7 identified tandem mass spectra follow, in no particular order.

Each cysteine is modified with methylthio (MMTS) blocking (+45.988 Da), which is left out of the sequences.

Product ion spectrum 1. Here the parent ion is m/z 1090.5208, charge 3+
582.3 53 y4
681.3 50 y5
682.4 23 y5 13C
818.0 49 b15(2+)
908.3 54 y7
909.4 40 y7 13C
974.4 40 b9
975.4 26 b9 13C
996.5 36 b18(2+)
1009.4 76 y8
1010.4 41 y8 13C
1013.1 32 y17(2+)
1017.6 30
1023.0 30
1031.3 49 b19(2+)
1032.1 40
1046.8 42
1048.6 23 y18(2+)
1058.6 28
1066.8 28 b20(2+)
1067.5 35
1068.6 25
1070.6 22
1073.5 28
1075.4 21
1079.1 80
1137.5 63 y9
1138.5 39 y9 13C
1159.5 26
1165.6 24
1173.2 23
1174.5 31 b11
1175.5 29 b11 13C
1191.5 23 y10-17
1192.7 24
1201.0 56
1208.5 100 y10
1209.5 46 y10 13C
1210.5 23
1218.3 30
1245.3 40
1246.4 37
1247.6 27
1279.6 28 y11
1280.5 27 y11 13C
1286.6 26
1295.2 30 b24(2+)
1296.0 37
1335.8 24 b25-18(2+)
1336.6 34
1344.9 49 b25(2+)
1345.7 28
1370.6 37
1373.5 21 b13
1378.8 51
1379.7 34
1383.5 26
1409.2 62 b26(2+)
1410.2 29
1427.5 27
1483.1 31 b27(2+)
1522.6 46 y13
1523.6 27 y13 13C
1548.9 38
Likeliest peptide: TVSSDKNELEAAQNFIDQAAQTNIVEFMR, probability 90%
PTMs: none; Protein: Importin N-terminal domain-containing protein (BEMITA_LOCUS8661, A0A9P0AEI7)

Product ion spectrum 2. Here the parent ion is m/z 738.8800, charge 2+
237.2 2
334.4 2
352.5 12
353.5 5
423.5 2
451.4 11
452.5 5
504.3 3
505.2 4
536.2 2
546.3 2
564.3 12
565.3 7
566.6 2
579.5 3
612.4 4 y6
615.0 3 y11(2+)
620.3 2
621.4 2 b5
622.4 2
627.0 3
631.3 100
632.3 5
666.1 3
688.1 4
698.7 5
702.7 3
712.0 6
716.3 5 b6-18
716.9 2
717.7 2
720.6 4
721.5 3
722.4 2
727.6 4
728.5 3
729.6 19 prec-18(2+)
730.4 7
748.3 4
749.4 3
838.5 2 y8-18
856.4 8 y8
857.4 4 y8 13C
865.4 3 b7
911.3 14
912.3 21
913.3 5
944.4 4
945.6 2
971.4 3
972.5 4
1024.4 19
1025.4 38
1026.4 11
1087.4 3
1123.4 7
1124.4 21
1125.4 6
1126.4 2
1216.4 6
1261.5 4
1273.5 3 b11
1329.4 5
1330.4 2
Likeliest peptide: TFEDKLMSAHLGK, probability 90%
PTMs: none; Protein: Myosin heavy chain, muscle (BEMITA_LOCUS1370, A0A9P0A0Z4)

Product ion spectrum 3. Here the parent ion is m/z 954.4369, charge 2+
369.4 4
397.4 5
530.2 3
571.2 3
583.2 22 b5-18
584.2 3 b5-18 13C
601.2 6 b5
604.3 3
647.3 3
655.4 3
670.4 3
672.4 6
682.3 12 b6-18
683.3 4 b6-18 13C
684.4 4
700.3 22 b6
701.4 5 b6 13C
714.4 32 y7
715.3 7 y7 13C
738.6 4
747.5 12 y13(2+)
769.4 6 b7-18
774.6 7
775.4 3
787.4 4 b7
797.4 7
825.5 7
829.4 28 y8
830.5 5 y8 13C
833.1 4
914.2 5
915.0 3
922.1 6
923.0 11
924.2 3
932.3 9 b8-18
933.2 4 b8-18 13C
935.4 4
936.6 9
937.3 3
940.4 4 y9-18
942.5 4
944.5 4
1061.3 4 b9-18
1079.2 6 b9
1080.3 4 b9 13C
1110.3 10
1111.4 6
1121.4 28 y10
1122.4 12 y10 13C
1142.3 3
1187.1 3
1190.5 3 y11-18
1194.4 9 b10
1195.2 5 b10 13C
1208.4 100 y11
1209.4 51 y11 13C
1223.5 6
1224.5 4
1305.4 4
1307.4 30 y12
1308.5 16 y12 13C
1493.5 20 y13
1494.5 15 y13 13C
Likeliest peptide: EDGIWVSYEDPEQAAAK, probability 90%
PTMs: none; Protein: Imaginal disc growth factor (BEMITA_LOCUS10150, A0A8K1P8G4)

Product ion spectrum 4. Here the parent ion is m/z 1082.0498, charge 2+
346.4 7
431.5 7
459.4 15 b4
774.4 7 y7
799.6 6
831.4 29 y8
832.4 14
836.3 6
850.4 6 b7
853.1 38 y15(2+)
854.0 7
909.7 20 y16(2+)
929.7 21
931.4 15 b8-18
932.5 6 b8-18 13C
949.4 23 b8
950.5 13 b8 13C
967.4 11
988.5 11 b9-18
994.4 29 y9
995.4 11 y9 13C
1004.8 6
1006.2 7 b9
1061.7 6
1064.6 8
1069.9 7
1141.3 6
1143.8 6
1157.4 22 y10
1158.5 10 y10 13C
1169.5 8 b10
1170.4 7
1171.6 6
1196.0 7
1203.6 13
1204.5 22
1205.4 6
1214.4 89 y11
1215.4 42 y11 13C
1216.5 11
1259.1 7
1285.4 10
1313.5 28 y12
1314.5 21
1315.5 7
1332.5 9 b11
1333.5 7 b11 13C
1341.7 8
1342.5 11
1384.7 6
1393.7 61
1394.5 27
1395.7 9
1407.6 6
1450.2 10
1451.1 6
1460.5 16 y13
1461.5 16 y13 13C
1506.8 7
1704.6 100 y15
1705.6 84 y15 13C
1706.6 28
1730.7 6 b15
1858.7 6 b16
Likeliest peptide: TPFLPFFVGYYGNNIQSAK, probability 99%
PTMs: none

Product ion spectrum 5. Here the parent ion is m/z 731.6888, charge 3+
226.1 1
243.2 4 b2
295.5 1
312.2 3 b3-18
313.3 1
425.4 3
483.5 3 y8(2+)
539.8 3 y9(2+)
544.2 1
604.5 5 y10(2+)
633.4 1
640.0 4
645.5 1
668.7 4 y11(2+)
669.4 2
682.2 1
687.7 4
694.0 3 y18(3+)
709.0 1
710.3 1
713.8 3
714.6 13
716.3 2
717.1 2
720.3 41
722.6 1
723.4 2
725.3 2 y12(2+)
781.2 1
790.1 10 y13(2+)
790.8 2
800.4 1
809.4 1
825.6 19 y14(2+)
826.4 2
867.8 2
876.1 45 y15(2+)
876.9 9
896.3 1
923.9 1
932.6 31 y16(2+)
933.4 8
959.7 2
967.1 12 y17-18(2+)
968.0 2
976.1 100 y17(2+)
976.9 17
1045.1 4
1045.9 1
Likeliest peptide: NQSLTAELEEIRGNYDNAR, probability 99%
PTMs: none; Protein: Paramyosin (BEMITA_LOCUS10627, A0A9P0AHT2)

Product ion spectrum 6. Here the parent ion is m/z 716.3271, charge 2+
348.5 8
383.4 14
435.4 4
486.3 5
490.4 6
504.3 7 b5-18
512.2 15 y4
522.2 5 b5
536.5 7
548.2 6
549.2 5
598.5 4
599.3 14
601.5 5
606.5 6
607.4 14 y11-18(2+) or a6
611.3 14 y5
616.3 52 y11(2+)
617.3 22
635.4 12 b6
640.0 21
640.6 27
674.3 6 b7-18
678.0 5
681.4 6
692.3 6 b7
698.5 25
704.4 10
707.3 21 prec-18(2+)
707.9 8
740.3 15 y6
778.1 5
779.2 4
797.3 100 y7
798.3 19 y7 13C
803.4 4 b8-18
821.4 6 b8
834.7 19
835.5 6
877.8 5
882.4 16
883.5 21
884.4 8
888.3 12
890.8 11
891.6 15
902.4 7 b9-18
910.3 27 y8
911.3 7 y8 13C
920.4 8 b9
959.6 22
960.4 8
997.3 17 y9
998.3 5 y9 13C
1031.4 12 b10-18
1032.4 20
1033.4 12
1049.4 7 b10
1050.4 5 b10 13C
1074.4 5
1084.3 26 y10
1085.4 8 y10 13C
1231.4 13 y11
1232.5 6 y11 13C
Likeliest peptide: SLFSSIGEVESCK, probability 99%
PTMs: only the fixed ones; Protein: RRM domain-containing protein (BEMITA_LOCUS160, A0AAI8Y5W8)

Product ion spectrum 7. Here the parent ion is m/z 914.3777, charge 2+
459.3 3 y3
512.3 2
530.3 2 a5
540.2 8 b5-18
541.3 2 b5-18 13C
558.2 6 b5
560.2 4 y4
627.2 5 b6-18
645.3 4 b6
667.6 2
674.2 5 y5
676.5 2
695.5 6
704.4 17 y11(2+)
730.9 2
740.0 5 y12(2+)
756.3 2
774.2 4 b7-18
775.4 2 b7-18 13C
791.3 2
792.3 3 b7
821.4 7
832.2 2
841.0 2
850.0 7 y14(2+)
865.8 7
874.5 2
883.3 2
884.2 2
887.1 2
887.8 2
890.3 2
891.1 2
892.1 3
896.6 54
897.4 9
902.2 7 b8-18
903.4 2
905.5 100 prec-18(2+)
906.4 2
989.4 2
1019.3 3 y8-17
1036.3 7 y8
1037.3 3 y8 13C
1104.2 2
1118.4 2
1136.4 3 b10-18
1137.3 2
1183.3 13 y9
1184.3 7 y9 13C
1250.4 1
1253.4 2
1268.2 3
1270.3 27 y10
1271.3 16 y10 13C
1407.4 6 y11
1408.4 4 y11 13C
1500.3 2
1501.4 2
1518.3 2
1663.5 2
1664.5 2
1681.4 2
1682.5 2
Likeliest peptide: EGYAHSFQSFNTCYK, probability 99%
PTMs: only the fixed ones; Protein: Mitochondrial-processing peptidase subunit beta (BEMITA_LOCUS2702, A0A9P0C9D3)

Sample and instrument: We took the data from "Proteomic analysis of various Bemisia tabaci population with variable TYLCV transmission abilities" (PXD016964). The specimen is from Bemisia tabaci. Recorded for this sample: material: whole adult insects; medium: cotton seedlings. Digestion protease: trypsin. Instrument | LTQ Orbitrap Velos. Expect fragment mass errors of up to 0.5 m/z.